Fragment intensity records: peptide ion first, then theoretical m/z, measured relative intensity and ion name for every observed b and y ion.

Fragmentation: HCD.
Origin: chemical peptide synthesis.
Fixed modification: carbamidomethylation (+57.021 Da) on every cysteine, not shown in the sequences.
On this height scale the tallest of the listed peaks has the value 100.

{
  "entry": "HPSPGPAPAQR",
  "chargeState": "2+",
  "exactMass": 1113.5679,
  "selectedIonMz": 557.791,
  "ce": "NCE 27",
  "mz": [977.516,880.464,793.432,489.262,440.735,397.219,322.151,235.119],
  "I": [11,70,27,44,10,33,7,100],
  "assignment": ["y_10+","y_9+","y_8+","y_10++","y_9++","y_8++","b_3+","b_2+"]
}

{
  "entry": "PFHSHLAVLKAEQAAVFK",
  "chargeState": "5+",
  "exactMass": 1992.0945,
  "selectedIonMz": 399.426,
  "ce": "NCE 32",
  "mz": [1002.552,889.468,792.425,790.399,719.362,665.867,606.278,602.358,601.346,565.827,552.824,535.324,501.780,496.282,486.933,469.219,464.287,445.238,444.247,401.233,395.703,393.250,360.185,303.643,294.181,268.166,264.138,245.128,235.113,232.647,197.128,147.113],
  "I": [11,19,4,14,8,3,21,2,6,3,5,8,26,3,4,3,32,51,12,3,71,53,36,23,100,2,1,9,3,2,10,61],
  "assignment": ["b_9+","b_8+","y_7+","b_7+","b_6+","b_12++","b_5+","y_11++","b_11++","b_10++","y_10++","y_5+","b_9++","y_9++","b_13+++","b_4+","y_4+","b_8++","b_12+++","b_11+++","b_7++","y_3+","b_6++","b_5++","y_2+","y_5++","b_7+++","b_2+","b_4++","y_4++","y_3++","y_1+"]
}

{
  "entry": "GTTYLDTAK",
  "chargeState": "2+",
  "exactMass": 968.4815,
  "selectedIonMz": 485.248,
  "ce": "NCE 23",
  "mz": [811.420,710.372,547.309,536.271,456.737,434.225,423.187,406.213,355.690,319.198,274.158,260.124,218.150,159.076,147.113],
  "I": [100,87,88,2,4,27,2,43,8,13,1,3,3,29,5],
  "assignment": ["y_7+","y_6+","y_5+","b_5+","y_8++","y_4+","b_4+","y_7++","y_6++","y_3+","y_5++","b_3+","y_2+","b_2+","y_1+"]
}